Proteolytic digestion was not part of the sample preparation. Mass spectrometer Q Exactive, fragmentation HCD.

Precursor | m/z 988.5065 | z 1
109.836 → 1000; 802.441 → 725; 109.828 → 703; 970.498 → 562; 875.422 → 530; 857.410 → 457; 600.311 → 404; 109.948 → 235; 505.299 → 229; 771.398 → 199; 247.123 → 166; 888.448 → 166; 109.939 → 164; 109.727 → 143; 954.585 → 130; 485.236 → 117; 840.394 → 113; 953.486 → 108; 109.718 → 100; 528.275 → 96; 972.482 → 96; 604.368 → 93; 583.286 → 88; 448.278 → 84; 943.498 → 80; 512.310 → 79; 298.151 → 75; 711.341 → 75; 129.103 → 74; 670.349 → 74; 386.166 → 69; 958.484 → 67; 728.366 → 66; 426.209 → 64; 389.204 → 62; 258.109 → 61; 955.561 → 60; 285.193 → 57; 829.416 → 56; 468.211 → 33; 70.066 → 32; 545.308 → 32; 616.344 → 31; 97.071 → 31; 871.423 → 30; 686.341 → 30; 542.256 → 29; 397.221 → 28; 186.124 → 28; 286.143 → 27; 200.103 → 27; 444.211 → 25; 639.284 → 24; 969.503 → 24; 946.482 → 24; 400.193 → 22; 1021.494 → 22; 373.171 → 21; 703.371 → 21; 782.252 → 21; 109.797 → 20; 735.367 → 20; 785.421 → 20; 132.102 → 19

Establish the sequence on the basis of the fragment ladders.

Precursor m/z 988.5065, charge 1+, neutral mass 987.499 Da.

Start at 19.018 (water plus a proton) and follow the y series from the C-terminus:
y1 132.102: +113.084 = L/I
y3 389.204: +257.102 = a gap that may be A + W, or E + Q (this step gives no order)
y4 545.308: +156.104 = R
y5 616.344: +71.036 = A
y6 703.371: +87.027 = S
y7 802.441: +99.070 = V
Intact peptide (MH+) less the final y ion: 186.07 = a gap that may be W, or A + D, or E + G (this step gives no order)

Starting from a proton (1.007), the b series reads from the N-terminus:
b? 286.143: +285.136 = a gap that may be E + R, or V + W (this step gives no order)
b? 373.171: +87.028 = S
b? 444.211: +71.040 = A
b? 600.311: +156.100 = R
b? 728.366: +128.055 = Q
b? 857.410: +129.044 = E
Subtract the last b ion from the whole peptide (MH+, less water): 113.09 = L/I

Reading, N- to C-terminus: [186.07 Da]VSARQEL (unresolved stretches are given as masses). Leu and Ile weigh the same, so both are written L.

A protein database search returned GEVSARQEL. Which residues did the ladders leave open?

Gap 186.07 -> GE (186.064)
Whole peptide: calculated 987.499 Da, measured 987.499.

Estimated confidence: firm, 99%
Fragment annotation: 802.441 -> y7, 970.498 -> parent-H2O, 857.410 -> b8, 600.311 -> b6, 840.394 -> b8-NH3, 528.275 -> y4-NH3, 583.286 -> b6-NH3, 711.341 -> b7-NH3, 728.366 -> b7, 389.204 -> y3, 829.416 -> a8, 545.308 -> y4, 616.344 -> y5, 686.341 -> y6-NH3, 286.143 -> b3, 444.211 -> b5, 373.171 -> b4, 703.371 -> y6, 785.421 -> y7-NH3, 132.102 -> y1